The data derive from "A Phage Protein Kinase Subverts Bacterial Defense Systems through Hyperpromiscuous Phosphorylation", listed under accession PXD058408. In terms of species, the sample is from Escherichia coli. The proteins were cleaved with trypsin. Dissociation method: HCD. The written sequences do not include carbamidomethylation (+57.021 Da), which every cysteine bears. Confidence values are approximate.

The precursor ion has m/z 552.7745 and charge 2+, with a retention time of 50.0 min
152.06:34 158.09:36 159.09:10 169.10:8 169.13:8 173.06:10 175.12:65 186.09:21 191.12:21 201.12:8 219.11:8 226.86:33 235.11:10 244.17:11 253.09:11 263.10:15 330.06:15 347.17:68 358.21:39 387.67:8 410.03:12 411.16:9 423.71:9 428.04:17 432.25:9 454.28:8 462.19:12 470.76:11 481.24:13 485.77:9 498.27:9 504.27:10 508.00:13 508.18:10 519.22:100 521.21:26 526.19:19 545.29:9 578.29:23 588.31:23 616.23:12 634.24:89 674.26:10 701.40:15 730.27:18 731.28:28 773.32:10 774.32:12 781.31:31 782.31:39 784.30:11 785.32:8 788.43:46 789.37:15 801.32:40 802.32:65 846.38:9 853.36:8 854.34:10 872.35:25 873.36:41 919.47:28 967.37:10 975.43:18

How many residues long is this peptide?
Peptide length = 10 residues.

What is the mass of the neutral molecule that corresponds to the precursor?
(m/z − 1.00728) × 2 = 1103.534 Da.

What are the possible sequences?
NAMSIANVER
Confidence: fairly high
Also possible: none close

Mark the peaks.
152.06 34 unassigned
158.09 36 a2
159.09 10 unassigned
169.10 8 unassigned
169.13 8 unassigned
173.06 10 unassigned
175.12 65 y1
186.09 21 b2
191.12 21 unassigned
201.12 8 unassigned
219.11 8 unassigned
226.86 33 unassigned
235.11 10 unassigned
244.17 11 unassigned
253.09 11 unassigned
263.10 15 unassigned
330.06 15 unassigned
347.17 68 unassigned
358.21 39 unassigned
387.67 8 unassigned
410.03 12 unassigned
411.16 9 unassigned
423.71 9 unassigned
428.04 17 unassigned
432.25 9 unassigned
454.28 8 unassigned
462.19 12 unassigned
470.76 11 unassigned
481.24 13 unassigned
485.77 9 unassigned
498.27 9 unassigned
504.27 10 unassigned
508.00 13 unassigned
508.18 10 unassigned
519.22 100 unassigned
521.21 26 unassigned
526.19 19 unassigned
545.29 9 unassigned
578.29 23 unassigned
588.31 23 y5
616.23 12 unassigned
634.24 89 unassigned
674.26 10 unassigned
701.40 15 y6
730.27 18 unassigned
731.28 28 unassigned
773.32 10 unassigned
774.32 12 unassigned
781.31 31 unassigned
782.31 39 unassigned
784.30 11 unassigned
785.32 8 unassigned
788.43 46 y7
789.37 15 unassigned
801.32 40 unassigned
802.32 65 unassigned
846.38 9 unassigned
853.36 8 unassigned
854.34 10 unassigned
872.35 25 unassigned
873.36 41 unassigned
919.47 28 y8
967.37 10 unassigned
975.43 18 unassigned

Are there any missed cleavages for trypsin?
No missed sites.

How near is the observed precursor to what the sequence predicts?
The error is -4.4 ppm relative to the theoretical m/z of 552.7769.

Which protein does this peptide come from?
Tellurite methyltransferase (tehB, P25397), residues 61 to 70.